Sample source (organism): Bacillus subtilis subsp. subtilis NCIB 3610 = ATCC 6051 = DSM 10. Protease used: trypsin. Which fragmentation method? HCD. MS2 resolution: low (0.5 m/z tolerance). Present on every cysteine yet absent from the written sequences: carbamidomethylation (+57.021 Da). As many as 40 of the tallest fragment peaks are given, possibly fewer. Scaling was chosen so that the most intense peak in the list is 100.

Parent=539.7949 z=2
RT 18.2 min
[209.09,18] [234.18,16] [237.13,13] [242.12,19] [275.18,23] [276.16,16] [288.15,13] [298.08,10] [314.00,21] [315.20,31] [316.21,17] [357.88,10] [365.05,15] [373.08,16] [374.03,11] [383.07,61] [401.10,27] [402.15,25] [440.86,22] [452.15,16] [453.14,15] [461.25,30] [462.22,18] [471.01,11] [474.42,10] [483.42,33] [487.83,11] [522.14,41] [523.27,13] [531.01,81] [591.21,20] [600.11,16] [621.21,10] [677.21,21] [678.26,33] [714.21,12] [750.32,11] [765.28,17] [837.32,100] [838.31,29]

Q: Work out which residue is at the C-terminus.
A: Lysine, K.

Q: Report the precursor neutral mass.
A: From (m/z − 1.00728) × 2 we get 1077.575 Da.

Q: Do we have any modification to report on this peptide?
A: Modifications to report: none.

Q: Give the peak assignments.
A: y2 234.18; b2 237.13; a2 209.09; y6++ or b6++ 357.88; y3 or b3 365.05; y6 or b6 714.21; prec-H2O++ 531.01

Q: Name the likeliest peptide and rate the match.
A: HVQHLVMSK
Est. probability: 95%

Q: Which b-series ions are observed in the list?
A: b2.

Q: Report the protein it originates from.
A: Sporulation protein YpeB (ypeB, P38490), residues 148 to 156.